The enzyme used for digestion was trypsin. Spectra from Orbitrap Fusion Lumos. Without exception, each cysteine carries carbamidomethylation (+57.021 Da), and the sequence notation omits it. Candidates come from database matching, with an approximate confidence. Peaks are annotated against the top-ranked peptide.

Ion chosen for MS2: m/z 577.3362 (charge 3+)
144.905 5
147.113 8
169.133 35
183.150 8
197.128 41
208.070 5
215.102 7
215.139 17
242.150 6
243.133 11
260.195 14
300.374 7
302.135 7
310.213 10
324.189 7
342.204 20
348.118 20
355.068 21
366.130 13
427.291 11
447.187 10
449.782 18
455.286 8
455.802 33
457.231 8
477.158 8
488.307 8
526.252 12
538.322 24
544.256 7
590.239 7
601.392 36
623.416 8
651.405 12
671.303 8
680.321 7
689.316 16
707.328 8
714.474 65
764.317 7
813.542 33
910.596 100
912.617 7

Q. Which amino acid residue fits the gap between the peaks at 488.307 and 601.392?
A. Gap: 113.085 | Match: leucine or isoleucine (L/I) | Residue mass: 113.084

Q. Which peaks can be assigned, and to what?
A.
910.596 → y(8)
714.474 → y(6)
197.128 → internal PV
601.392 → y(5)
169.133 → internal PV-CO
813.542 → y(7)
455.802 → y(8)(2+)
538.322 → internal PVILD
342.204 → b(3)
348.118 → internal DSY-H2O
215.139 → a(2)
689.316 → b(6)-H2O
260.195 → y(2)
366.130 → internal DSY
651.405 → internal PVILDI
526.252 → b(5)-H2O
243.133 → b(2)
310.213 → internal LPV
457.231 → b(4)
488.307 → y(4)
707.328 → b(6)
147.113 → y(1)
455.286 → internal ILDI
544.256 → b(5)
215.102 → internal VD
324.189 → b(3)-H2O
302.135 → internal VDS

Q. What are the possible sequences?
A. EIVDSYLPVILDIIK [0.99]

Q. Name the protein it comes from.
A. Prosaposin (PSAP, P07602), residues 108 to 122.

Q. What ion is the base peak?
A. Ion y(8) is the peak at m/z 910.596: the last 8 residues (PVILDIIK), charge 1+.

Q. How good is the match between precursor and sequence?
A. Calc. m/z 577.3377, error -2.6 ppm.